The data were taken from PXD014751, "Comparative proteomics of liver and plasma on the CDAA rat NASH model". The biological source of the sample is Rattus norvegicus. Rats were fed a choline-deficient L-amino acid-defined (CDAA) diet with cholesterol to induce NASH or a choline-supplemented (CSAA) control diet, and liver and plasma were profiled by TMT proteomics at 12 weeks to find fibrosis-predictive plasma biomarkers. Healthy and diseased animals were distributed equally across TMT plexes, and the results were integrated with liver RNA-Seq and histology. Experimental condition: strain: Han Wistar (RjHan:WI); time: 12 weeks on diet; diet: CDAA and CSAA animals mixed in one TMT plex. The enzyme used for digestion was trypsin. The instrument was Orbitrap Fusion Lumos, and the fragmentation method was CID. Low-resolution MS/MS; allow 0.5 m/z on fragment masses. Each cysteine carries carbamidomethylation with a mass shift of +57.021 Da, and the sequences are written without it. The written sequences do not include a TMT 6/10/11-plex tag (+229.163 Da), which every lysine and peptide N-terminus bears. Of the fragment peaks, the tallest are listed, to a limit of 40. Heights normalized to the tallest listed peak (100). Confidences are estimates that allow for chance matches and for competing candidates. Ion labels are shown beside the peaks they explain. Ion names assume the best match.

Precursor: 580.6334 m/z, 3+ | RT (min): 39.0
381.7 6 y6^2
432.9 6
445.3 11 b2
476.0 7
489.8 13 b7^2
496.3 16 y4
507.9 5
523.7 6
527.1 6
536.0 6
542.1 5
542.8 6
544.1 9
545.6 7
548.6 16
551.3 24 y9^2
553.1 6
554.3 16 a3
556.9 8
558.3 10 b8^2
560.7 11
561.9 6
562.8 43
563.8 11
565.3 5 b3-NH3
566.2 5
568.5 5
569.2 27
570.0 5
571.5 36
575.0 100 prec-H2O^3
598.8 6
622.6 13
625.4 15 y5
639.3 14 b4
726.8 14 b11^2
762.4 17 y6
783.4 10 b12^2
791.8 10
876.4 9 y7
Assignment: TNHGPQNHEAHLR - confident
Mods: only the fixed ones
Calculated monoisotopic mass: 1738.8815 Da
Error: -1.8 ppm
Intensity explained: 51%
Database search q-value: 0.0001
Neutral mass: 1738.878 Da
Termini: one end was not made by the enzyme
Residues the ladder does not order: T1-N2, H3-G4, P5-Q6, A10-H11